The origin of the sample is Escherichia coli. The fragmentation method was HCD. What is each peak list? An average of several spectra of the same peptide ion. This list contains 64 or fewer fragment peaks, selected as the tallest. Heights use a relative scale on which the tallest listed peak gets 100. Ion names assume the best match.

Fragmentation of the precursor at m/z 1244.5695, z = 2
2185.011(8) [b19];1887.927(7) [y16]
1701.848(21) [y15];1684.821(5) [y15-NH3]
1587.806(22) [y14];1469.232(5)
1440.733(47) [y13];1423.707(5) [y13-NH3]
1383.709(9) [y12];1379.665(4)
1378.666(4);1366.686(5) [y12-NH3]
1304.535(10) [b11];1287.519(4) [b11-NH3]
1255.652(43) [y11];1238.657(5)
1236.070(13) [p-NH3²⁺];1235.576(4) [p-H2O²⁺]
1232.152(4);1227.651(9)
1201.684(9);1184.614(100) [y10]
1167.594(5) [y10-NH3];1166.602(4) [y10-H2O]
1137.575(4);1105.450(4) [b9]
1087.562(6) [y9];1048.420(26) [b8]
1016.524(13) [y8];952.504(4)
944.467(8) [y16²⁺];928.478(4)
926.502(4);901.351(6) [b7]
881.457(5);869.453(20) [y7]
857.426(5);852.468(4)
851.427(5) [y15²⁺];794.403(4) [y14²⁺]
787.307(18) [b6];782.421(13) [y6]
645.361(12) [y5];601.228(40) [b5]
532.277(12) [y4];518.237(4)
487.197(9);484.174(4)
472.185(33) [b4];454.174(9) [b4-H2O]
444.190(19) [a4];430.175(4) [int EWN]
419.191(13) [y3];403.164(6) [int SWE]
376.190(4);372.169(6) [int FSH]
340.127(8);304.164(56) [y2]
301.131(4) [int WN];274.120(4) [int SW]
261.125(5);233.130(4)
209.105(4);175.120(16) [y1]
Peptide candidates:
- Q(pyro)SSWEWNFGQAPAFSHLLDER (confident)
Modifications: cyclisation to pyroglutamate on Q1
Molecular formula: C114H154N30O34
Intensity explained: 86%
Bonds covered: 17 of 20
Protein: Lipoate-protein ligase A (lplA, P32099)
Protein's organism: Escherichia coli
Order taken from the database: Q1-W4